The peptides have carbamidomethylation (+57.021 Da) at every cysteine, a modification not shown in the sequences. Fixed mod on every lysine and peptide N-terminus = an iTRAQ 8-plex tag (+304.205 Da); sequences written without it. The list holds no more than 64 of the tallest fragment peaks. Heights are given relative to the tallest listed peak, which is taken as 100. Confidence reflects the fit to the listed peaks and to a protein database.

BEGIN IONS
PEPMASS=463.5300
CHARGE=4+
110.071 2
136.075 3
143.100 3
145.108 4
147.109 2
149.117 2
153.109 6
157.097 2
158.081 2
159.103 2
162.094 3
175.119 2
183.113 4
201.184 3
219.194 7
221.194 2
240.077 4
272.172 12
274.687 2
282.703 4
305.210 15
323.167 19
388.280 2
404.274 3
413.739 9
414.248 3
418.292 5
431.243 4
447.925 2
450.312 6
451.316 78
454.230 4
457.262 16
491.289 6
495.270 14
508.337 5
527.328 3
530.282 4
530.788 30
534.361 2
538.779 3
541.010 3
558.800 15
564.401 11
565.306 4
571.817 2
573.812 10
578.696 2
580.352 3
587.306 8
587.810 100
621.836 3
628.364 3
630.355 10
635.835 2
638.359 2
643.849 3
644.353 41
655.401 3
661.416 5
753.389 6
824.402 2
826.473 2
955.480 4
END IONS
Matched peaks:
  451.316 y1 +K
  564.401 y2 +I
  282.703 y2++
  431.243 y8+++
  826.473 b5
  413.739 b5++
  495.270 b6++ +Y
  530.788 b7++ +A
  587.810 b8++ +N
  644.353 b9++ +L
  635.835 b9-NH3++
  110.071 imm. H
  136.075 imm. Y
  305.210 tag ion
Putative IDs:
#1 AAIHEYANLIK, 95%
PTMs: only the fixed ones
Calculated mass: 1850.0875 Da
Mass error: +1.8 ppm
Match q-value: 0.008
Protein match: Uncharacterized protein (PHATRDRAFT_42958, B7FQ54)
Species: Phaeodactylum tricornutum
Observed mass: 1850.091 Da
Order not fixed by the main ion series: A1-I3, H4-E5

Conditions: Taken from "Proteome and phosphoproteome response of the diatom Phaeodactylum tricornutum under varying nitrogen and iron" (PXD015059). Sample: Phaeodactylum tricornutum. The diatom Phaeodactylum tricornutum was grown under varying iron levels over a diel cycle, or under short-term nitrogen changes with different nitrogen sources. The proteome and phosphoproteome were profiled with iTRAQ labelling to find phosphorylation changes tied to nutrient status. Sample details: material: cells. Protein digestion was performed with trypsin. MS used: LTQ Orbitrap Velos.